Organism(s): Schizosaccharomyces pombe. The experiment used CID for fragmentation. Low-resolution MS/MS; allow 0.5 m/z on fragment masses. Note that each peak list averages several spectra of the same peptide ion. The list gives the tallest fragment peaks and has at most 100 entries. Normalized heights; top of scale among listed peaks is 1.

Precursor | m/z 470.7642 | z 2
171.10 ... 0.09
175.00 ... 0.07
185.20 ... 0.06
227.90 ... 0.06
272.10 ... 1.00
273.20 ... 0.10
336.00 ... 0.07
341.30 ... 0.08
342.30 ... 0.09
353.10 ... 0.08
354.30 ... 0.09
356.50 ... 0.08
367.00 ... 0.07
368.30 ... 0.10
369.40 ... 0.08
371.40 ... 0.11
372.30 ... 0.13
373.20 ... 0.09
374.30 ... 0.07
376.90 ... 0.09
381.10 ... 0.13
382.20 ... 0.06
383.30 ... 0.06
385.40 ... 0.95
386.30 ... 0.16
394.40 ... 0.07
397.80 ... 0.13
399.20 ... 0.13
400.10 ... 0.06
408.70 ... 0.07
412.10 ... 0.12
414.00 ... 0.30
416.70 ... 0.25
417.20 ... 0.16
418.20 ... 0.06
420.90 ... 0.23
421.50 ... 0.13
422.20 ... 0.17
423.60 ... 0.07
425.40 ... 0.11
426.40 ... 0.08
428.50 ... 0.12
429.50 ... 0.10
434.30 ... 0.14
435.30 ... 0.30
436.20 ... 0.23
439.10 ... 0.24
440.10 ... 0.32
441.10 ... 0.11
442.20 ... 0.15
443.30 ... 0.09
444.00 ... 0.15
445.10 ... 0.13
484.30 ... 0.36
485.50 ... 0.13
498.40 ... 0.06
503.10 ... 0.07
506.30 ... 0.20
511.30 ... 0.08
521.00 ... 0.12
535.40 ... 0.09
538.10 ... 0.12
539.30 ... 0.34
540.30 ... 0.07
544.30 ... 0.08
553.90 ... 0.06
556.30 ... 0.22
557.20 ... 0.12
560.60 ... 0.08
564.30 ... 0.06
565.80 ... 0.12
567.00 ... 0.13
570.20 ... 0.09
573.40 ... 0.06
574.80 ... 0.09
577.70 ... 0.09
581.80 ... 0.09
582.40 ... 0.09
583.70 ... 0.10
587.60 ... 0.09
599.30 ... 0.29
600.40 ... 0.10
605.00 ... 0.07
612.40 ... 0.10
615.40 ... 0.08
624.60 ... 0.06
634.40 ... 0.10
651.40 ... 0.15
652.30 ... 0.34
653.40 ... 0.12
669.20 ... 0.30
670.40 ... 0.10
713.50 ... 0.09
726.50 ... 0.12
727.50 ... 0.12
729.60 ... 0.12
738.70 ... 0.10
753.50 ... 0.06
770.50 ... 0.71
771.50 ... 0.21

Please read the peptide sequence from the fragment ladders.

Charge 2+ and m/z 470.7642 put the neutral mass of the precursor at 939.514 Da.

y series | from C-terminus | start H2O + H+ (19.018):
y1 175.00: +155.98 = R
y2 272.10: +97.10 = P
y3 385.40: +113.30 = L/I
y4 484.30: +98.90 = V
y5 599.30: +115.00 = D
y6 713.50: +114.20 = N
y7 770.50: +57.00 = G
MH+ minus the last y ion: 170.02 = a gap that could be A + V, or G + L/I

b ladder, read from the N-terminal end, beginning with a proton (1.007):
b2 171.10: +170.09 = a gap that could be A + V, or G + L/I
b4 342.30: +171.20 = a gap that could be G + N
b6 556.30: +214.00 = a gap that could be D + V, or L/I + T
b7 669.20: +112.90 = L/I
From the final b ion to the whole peptide (MH+ minus water): 253.31 = a gap that could be P + R

From these steps alone: (170.09 Da)GNDVLPR. L = Leu or Ile.

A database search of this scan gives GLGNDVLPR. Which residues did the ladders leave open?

170.09 Da is GL, whose residues add up to 170.106.
Total: 939.514 Da calculated, 939.514 Da from the precursor.

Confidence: 99%
Marked peaks: 175.00: y1 | 272.10: y2 | 385.40: y3 | 484.30: y4 | 599.30: y5 | 713.50: y6 | 770.50: y7 | 171.10: b2 | 342.30: b4 | 556.30: b6 | 669.20: b7 | 439.10: b5-H2O | 651.40: b7-H2O | 652.30: b7-NH3 | 386.30: y3 13C | 600.40: y5 13C | 653.40: b7-NH3 13C | 771.50: y7 13C